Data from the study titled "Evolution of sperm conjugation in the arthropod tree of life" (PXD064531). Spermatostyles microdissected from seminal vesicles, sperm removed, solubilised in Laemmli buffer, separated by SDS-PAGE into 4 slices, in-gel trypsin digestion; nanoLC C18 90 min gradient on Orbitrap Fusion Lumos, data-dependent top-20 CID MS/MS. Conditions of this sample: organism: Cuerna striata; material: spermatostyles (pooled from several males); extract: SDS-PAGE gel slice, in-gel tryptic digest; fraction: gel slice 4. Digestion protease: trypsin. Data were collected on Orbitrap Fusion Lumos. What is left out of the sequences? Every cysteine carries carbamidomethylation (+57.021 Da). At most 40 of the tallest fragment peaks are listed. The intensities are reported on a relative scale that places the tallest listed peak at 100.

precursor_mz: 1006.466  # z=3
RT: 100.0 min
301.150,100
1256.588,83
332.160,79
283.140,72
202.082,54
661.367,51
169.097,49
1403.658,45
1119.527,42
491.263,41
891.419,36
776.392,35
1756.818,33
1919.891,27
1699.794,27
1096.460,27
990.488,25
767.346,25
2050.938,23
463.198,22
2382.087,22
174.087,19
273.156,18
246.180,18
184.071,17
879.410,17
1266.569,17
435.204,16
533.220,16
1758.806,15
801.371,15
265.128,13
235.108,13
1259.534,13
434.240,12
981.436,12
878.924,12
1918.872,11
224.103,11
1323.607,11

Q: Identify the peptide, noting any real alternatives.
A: NSVFSTPAYMYGPAQFHEVDDGIGGMVK
Conf.: confident

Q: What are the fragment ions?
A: 169.097: internal PA, 174.087: a2, 184.071: b2-H2O, 202.082: b2, 235.108: internal FS, 246.180: y2, 273.156: a3, 283.140: b3-H2O, 301.150: b3, 332.160: internal PAY, 434.240: y4, 463.198: internal PAYM, 491.263: y5, 661.367: y7, 776.392: y8, 878.924: y17^2+, 891.419: y9, 990.488: y10, 1119.527: y11, 1256.588: y12, 1403.658: y13, 1699.794: y16, 1756.818: y17, 1919.891: y18, 2050.938: y19, 2382.087: y22

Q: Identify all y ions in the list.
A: y2, y4, y5, y7, y8, y9, y10, y11, y12, y13, y16, y17, y18, y19 and y22.

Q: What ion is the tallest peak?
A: Peak m/z 301.150 -> b3: the first 3 residues (NSV), charge 1+.

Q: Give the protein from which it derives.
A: DJ-1/PfpI domain-containing protein (g.25156, A0A1B6FG62, Cuerna arida), residues 117 to 144.

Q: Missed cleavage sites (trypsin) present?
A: Missed sites: 0.